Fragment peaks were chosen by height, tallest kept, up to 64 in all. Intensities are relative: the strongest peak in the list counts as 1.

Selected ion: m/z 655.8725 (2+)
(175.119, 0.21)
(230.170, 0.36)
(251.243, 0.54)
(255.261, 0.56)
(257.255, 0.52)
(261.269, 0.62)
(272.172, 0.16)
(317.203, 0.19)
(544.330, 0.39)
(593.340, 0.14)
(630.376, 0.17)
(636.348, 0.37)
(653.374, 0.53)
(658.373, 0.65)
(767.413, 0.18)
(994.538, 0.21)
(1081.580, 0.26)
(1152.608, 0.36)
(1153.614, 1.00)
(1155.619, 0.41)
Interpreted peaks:
ion	m/z
y1	175.119
y6	653.374
y7	767.413
y9	994.538
b1	317.203
b3	544.330
b4	658.373
y6-NH3	636.348
a4	630.376
cleaved tag	230.170
Likeliest peptide: (+229.16)-SLNNPPQGVR 90%
Calculated monoisotopic mass: 1309.7305 Da
Matched intensity: 41%
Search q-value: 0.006
Measured neutral mass: 1309.730 Da

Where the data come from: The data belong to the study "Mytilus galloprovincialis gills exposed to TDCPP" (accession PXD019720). The sample originates from Mytilus galloprovincialis. Sample details: run type: fraction series; material: gills; mixed conditions: control, solvent control (acetone) and TDCPP 10 µg/L at 7 and 28 days; extract: high pH reversed-phase peptide fraction; fraction: fraction 5. The peptides come from proteins digested with trypsin. The mass spectrometer used for acquisition was LTQ Orbitrap Elite.